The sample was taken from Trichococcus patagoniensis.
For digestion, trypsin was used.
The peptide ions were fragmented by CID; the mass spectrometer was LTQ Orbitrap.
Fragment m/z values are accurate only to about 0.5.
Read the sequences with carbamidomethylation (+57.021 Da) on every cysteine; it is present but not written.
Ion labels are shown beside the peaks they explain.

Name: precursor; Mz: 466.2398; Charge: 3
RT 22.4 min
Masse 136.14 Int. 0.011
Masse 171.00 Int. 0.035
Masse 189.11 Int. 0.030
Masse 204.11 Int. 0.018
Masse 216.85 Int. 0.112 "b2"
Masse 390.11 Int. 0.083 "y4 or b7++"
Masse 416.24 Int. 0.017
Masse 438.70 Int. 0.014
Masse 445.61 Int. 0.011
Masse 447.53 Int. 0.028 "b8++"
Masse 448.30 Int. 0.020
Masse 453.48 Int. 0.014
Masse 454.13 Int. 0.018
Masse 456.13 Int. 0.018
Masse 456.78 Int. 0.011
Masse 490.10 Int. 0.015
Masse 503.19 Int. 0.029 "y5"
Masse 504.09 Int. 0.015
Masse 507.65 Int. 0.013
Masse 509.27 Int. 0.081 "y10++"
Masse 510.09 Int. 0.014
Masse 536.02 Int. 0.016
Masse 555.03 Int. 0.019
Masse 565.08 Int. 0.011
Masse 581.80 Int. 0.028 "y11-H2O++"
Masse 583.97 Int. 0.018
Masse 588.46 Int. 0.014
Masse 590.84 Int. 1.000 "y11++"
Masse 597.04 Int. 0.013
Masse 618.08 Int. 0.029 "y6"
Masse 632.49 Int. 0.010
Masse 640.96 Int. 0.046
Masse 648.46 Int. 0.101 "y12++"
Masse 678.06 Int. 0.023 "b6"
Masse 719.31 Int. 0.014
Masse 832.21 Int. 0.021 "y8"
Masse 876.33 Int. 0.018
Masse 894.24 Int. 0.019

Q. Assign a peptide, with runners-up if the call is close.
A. TDYGKITDIGEGK (confidence 99%)